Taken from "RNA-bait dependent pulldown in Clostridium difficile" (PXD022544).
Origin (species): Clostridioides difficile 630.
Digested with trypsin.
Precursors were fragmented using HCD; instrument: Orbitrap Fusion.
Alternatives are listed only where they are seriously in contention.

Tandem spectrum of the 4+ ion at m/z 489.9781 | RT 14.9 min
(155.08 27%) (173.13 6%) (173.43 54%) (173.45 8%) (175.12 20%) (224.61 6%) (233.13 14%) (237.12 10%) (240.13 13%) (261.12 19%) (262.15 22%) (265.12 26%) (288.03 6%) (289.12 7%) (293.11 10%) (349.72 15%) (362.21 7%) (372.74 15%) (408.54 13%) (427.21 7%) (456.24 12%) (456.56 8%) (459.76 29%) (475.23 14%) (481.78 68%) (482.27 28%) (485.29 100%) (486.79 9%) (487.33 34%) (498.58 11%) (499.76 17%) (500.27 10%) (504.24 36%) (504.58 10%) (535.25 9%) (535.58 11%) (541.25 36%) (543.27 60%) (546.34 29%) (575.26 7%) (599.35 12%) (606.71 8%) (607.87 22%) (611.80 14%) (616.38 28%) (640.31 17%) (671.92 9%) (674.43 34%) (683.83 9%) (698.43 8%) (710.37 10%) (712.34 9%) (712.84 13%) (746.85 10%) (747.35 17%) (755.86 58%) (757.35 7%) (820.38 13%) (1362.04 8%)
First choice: GPYESGSGHSSGLGHRESR
How sure: high
Chemical formula: C79H121N29O30; Mass error: -0.1 ppm; Intensity explained: 33%; Bond coverage: 12 of 18; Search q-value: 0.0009; Protein's organism: Homo sapiens; Precursor neutral mass: 1955.883 Da; Order taken from the database: G1-P2, G12-E17
Interpreted peaks:
155.08 b2
175.12 y1
262.15 y2
427.21 y12+++
456.24 y8++
475.23 y14+++
499.76 y9++
504.24 y15+++
543.27 y10++
611.80 y11++
640.31 y12++
683.83 y13++
712.34 y14++
712.84 y14++ isotope
746.85 y15-H2O++
747.35 y15-NH3++
755.86 y15++
820.38 y16++